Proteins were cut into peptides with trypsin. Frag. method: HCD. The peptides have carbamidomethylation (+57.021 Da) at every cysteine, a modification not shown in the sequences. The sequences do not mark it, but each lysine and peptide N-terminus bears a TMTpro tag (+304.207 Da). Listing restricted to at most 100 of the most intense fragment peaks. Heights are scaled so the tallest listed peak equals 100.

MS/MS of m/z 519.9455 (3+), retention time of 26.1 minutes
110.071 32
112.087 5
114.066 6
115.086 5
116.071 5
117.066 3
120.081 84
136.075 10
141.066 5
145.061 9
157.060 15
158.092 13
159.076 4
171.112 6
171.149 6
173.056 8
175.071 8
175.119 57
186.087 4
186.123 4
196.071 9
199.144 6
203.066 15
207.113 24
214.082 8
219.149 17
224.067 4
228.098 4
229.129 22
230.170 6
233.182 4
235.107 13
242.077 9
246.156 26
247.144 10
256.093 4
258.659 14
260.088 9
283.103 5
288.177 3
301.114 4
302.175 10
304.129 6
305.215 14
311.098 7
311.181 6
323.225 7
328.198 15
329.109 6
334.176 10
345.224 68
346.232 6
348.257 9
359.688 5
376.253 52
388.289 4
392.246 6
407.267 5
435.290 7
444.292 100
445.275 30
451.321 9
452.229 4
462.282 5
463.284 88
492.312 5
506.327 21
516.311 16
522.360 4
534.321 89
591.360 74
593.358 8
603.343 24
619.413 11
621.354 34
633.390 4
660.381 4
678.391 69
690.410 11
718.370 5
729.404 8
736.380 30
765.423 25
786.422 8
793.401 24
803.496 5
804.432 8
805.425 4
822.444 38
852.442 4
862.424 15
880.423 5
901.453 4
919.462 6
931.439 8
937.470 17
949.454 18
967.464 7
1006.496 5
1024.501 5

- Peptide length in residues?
  It has 13 residues.

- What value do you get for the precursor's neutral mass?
  The value is 1556.815 Da, the product of (m/z − 1.00728) and 3.

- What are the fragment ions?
  y1 175.12, y2 246.16, y3 345.22, y4 444.29, y5 591.36, y6 678.39, y7 765.42, y8 822.44, y9 937.47, y10 1024.50, b1 376.25, b2 463.28, b3 534.32, b4 621.35, b5 736.38, b6 793.40, b7 880.42, b8 967.46, y1-NH3 158.09, y2-NH3 229.13, y3-NH3 328.20, y6-H2O 660.38, y8-H2O 804.43, y8-NH3 805.43, y9-H2O 919.46, y10-H2O 1006.50, b2-H2O 445.28, b3-H2O 516.31, b4-H2O 603.34, b5-H2O 718.37, b7-H2O 862.42, b8-H2O 949.45, a1 348.26, a2 435.29, a3 506.33, a4 593.36, a7 852.44, internal GS-CO 117.07, internal SA-H2O 141.07, internal GS 145.06, internal SS-H2O 157.06, internal SA 159.08, internal VA 171.11, internal VV-CO 171.15, internal DG 173.06, internal SS 175.07, internal VV 199.14, internal SD 203.07, internal SF-CO 207.11, internal FV-CO 219.15, internal SF 235.11, internal SDG-H2O 242.08, internal FV 247.14, internal SDG 260.09, internal SFV 334.18, immonium R-NH3 112.09, immonium F 120.08, cleaved tag 305.22

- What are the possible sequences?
  ASASDGSSFVVAR, 0.99

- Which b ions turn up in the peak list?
  b1, b2, b3, b4, b5, b6, b7 and b8.

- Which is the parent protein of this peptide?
  Golgi-associated plant pathogenesis-related protein 1 (GLIPR2, Q9H4G4), residues 120 to 132.

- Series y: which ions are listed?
  y1, y2, y3, y4, y5, y6, y7, y8, y9 and y10.

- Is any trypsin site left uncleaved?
  No missed cleavages.